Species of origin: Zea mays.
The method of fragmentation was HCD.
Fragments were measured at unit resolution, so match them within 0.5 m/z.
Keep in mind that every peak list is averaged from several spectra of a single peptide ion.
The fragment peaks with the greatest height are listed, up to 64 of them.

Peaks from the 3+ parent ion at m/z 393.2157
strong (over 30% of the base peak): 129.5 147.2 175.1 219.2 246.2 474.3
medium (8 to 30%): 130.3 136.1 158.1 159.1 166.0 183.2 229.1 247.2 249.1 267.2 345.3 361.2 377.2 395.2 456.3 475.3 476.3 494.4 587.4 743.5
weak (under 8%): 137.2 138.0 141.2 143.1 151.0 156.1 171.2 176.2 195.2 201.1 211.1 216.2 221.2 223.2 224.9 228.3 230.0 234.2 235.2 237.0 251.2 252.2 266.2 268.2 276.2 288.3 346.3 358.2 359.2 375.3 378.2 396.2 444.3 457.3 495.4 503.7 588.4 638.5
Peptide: EHQVPLEVAR, 0.99
Formula: C51H84N16O16; Calculated monoisotopic mass: 1176.6251 Da; Intensity explained: 37%; Source protein: Alpha-terpineol synthase, chloroplastic (TPS26, A0A1D6LTV0); Protein positions: 545-554; Taxon: Zea mays
What each peak is:
* 175.1 = y1
* 474.3 = y4
* 246.2 = y2
* 395.2 = b3
* 345.3 = y3
* 267.2 = b2
* 494.4 = b4
* 377.2 = b3-H2O
* 158.1 = y1-NH3
* 249.1 = b2-H2O
* 456.3 = y8 2+ or y4-H2O
* 587.4 = y5
* 476.3 = b4-H2O
* 475.3 = y4 iso1
* 396.2 = b3 iso1
* 588.4 = y5 iso1
* 495.4 = b4 iso1